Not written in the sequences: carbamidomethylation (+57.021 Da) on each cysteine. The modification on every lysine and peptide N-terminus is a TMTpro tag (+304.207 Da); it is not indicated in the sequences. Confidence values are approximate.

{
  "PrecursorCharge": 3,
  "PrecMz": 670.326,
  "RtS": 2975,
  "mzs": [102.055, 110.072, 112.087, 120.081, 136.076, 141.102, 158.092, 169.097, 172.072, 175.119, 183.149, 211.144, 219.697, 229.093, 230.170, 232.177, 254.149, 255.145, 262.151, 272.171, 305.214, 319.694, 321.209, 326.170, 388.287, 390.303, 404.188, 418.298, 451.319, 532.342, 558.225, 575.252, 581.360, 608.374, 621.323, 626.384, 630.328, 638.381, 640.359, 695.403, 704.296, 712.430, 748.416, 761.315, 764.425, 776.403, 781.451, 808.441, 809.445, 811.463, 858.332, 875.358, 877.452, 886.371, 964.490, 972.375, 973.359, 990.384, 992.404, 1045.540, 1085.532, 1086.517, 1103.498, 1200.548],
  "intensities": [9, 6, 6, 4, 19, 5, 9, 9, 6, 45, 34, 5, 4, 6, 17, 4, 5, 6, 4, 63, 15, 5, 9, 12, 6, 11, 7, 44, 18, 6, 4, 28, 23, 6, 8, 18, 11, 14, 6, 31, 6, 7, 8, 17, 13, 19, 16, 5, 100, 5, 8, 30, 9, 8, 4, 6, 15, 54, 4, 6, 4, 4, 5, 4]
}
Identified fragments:
175.119,y1
404.188,y4
575.252,y6
704.296,y7
761.315,y8
875.358,y9
990.384,y10
418.298,b1
581.360,b2
638.381,b3
695.403,b4
809.445,b5
158.092,y1-NH3
558.225,y6-NH3
858.332,y9-NH3
972.375,y10-H2O
973.359,y10-NH3
390.303,a1
781.451,a5
172.072,internal GN
183.149,internal PI-CO
211.144,internal PI
229.093,internal GGN
326.170,internal PID
102.055,immonium E
112.087,immonium R-NH3
136.076,immonium Y
305.214,whole tag
Proposed sequence: LYGGNPIDNGEGNGGDR (99%)
Chemical formula: C77[13C]7H130N24[15N]2O31
Matched intensity: 64%
Bonds covered: 12 of 16
Order not fixed by the main ion series: P6-I7, G12-N13, G14-D16

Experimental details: The sample was obtained from Arabidopsis thaliana. Sample conditions: material: seedlings; medium: MS solid medium. The digest was prepared with trypsin. Fragmentation by HCD; spectra measured on Q Exactive HF.